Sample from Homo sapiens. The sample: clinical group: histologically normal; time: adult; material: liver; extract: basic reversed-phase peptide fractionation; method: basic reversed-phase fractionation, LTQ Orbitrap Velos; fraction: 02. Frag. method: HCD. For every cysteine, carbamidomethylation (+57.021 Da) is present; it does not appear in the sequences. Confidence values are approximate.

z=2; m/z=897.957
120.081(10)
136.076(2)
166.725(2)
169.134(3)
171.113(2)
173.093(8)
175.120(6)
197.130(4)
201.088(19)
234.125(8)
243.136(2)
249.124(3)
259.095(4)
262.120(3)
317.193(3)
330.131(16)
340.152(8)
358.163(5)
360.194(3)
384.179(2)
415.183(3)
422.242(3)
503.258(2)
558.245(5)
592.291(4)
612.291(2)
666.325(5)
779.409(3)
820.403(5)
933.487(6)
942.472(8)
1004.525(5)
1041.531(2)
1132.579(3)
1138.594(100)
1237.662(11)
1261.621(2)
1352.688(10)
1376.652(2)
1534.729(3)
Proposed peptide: AEELDVPVYLYGEAAR, probability 99%
Modifications: none; Molecular formula: C81H123N19O27; Matched intensity: 76%; Cleavages seen: 11 of 15; Measured neutral mass: 1793.899 Da
Interpreted peaks:
120.081(10) ?
136.076(2) imm Y
166.725(2) ?
169.134(3) internal VP-CO
171.113(2) ?
173.093(8) a_2
175.120(6) y_1
197.130(4) internal VP
201.088(19) b_2
234.125(8) ?
243.136(2) internal EL
249.124(3) ?
259.095(4) internal EE
262.120(3) ?
317.193(3) y_3
330.131(16) b_3
340.152(8) internal ELD-H2O
358.163(5) internal ELD
360.194(3) internal PVY
384.179(2) ?
415.183(3) ?
422.242(3) ?
503.258(2) y_5
558.245(5) b_5
592.291(4) ?
612.291(2) ?
666.325(5) y_6
779.409(3) y_7
820.403(5) ?
933.487(6) ?
942.472(8) y_8
1004.525(5) ?
1041.531(2) ?
1132.579(3) ?
1138.594(100) y_10
1237.662(11) y_11
1261.621(2) ?
1352.688(10) y_12
1376.652(2) ?
1534.729(3) ?